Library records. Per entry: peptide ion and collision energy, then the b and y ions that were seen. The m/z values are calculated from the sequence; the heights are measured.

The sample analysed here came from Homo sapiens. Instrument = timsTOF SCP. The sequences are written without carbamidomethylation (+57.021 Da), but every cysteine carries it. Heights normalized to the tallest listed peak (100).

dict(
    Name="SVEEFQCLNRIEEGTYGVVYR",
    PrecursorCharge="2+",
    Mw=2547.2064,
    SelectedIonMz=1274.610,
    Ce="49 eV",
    peaks=[(338.182, 58, "y2"), (437.251, 78, "y3"), (593.341, 55, "y5"), (756.404, 100, "y6"), (914.473, 97, "y8"), (1634.748, 20, "b13")]
)

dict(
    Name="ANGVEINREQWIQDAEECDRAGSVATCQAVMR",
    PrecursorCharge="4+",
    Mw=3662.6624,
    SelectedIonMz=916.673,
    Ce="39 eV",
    peaks=[(243.109, 58, "b3"), (306.159, 35, "y2"), (342.177, 39, "b4"), (405.228, 22, "y3"), (433.205, 85, "y7++"), (468.723, 80, "y8++"), (471.220, 14, "b5"), (476.265, 53, "y4"), (518.257, 21, "y9++"), (556.278, 62, "b10++"), (561.773, 51, "y10++"), (584.304, 30, "b6"), (604.324, 44, "y5"), (649.318, 100, "b11++"), (698.347, 45, "b7"), (703.853, 34, "y13++"), (705.860, 62, "b12++"), (761.367, 47, "y14++"), (764.354, 39, "y6"), (769.889, 42, "b13++"), (827.403, 51, "b14++"), (862.921, 16, "b15++"), (865.402, 59, "y7"), (936.439, 19, "y8"), (970.425, 46, "y17++"), (983.490, 17, "b9"), (1063.457, 30, "y19++"), (1111.549, 22, "b10"), (1127.486, 53, "y20++"), (1129.493, 46, "b19++"), (1184.028, 35, "y21++")]
)

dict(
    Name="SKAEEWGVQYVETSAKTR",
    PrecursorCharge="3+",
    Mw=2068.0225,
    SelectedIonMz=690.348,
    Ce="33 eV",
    peaks=[(216.134, 49, "b2"), (238.153, 34, "y4++"), (276.167, 39, "y2"), (287.171, 27, "b3"), (332.193, 15, "y6++"), (396.714, 51, "y7++"), (404.262, 12, "y3"), (416.214, 43, "b4"), (444.217, 25, "b8++"), (446.248, 54, "y8++"), (475.299, 51, "y4"), (508.246, 45, "b9++"), (527.780, 60, "y9++"), (545.257, 24, "b5"), (562.331, 32, "y5"), (589.777, 51, "b10++"), (591.809, 40, "y10++"), (639.312, 69, "b11++"), (641.344, 31, "y11++"), (663.378, 65, "y6"), (669.854, 90, "y12++"), (703.833, 25, "b12++"), (731.336, 41, "b6"), (762.894, 25, "y13++"), (788.357, 43, "b7"), (792.421, 100, "y7"), (827.415, 21, "y14++"), (887.426, 13, "b8"), (891.489, 15, "y8"), (891.936, 85, "y15++"), (927.455, 33, "y16++"), (991.503, 11, "y17++"), (1015.484, 6, "b9"), (1054.553, 31, "y9"), (1178.548, 6, "b10"), (1406.659, 11, "b12")]
)